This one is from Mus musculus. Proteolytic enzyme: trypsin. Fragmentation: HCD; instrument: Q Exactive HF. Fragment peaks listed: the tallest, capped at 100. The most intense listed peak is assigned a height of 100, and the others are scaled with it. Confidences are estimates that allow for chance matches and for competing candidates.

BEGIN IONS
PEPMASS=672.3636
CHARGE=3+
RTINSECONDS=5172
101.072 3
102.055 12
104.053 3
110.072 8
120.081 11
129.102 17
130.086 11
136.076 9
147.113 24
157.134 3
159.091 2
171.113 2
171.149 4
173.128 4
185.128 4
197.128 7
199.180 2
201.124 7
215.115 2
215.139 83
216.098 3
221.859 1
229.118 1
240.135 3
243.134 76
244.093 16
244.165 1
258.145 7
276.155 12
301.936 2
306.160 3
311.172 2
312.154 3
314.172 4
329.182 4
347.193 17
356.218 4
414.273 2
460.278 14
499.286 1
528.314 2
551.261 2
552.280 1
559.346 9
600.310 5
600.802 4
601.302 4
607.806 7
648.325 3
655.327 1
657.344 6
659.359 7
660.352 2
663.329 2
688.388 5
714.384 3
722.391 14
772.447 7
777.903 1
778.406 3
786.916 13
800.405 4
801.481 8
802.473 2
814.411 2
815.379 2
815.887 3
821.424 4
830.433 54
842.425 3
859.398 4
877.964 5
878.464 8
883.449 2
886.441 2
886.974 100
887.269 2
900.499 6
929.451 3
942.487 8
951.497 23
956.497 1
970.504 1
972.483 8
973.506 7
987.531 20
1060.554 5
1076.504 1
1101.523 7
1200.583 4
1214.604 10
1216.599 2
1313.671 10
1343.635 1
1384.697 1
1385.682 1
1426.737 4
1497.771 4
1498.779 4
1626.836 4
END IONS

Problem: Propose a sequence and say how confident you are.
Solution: LELSENRISGDLEVLAEK
ID confidence: 99%

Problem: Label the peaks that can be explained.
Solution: 886.974 y16^2 | 215.139 a2 | 243.134 b2 | 830.433 y15^2 | 147.113 y1 | 951.497 y17^2 | 129.102 y1-H2O | 347.193 y3 | 244.093 int. EN | 722.391 y13^2 | 460.278 y4 | 786.916 y14^2 | 276.155 y2 | 102.055 immonium E | 130.086 y1-NH3 | 1214.604 b11 | 559.346 y5 | 801.481 y7 | 878.464 y16-NH3^2 | 942.487 y17-H2O^2 | 201.124 int. LS | 258.145 y2-H2O | 607.806 b11^2 | 877.964 y16-H2O^2 | 1060.554 y10 | 688.388 y6 | 356.218 b3 | 329.182 y3-H2O | 185.128 int. LA | 314.172 int. LAE | 173.128 int. LS-CO | 821.424 y15-H2O^2 | 216.098 int. EN-CO | 778.406 b14^2 | 157.134 int. LA-CO | 229.118 int. DL | 956.497 y9-NH3 | 777.903 y14-H2O^2